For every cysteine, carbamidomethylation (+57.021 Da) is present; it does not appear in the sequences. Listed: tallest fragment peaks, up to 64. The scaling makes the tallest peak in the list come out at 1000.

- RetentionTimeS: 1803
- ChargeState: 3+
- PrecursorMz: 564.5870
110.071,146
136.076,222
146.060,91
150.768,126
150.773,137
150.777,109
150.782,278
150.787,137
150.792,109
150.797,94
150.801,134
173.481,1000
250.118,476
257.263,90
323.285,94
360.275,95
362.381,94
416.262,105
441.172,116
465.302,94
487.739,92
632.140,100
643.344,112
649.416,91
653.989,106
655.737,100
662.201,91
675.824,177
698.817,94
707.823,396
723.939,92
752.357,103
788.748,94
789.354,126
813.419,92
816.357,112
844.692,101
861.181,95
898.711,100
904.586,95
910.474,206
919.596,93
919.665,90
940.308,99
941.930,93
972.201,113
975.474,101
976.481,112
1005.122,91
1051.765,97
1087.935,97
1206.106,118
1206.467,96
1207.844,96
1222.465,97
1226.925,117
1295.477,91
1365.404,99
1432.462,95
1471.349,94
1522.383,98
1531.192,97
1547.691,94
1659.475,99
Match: NYSSEHPGEGAM(+15.99)AAVR
Est. probability: 90%
Modifications: oxidation on M12
Elemental formula: C69H106N22O26S
Precursor error: +1.3 ppm
Share of listed intensity explained: 25%
Backbone bonds with an ion: 4 of 15
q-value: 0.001
Protein match: Uncharacterized protein (CHLRE_02g095146v5, A8JEG6)
Position in protein: 150-165
Protein's organism: Chlamydomonas reinhardtii
Precursor neutral mass: 1690.739 Da
Order not fixed by the main ion series: S3-H6, P7-M12, A13-R16
Ion assignments:
- 416.262: y(4)
- 487.739: y(10)(2+)
- 707.823: y(14)(2+)
- 789.354: y(15)(2+)
- 813.419: y(9)-CH4SO
- 910.474: y(10)-CH4SO
- 675.824: y(14)-CH4SO(2+)
- 698.817: y(14)-H2O(2+)
- 250.118: a(2)
- 110.071: Imm-H
- 136.076: Imm-Y

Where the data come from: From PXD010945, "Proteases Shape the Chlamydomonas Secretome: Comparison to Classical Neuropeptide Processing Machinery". Biological source: Chlamydomonas reinhardtii. Experimental condition: material: soluble secretome of mating gametes; extract: SDS-PAGE gel slice, tryptic digest. enzyme=trypsin. The instrument in this experiment was Orbitrap Fusion; ions were fragmented by HCD.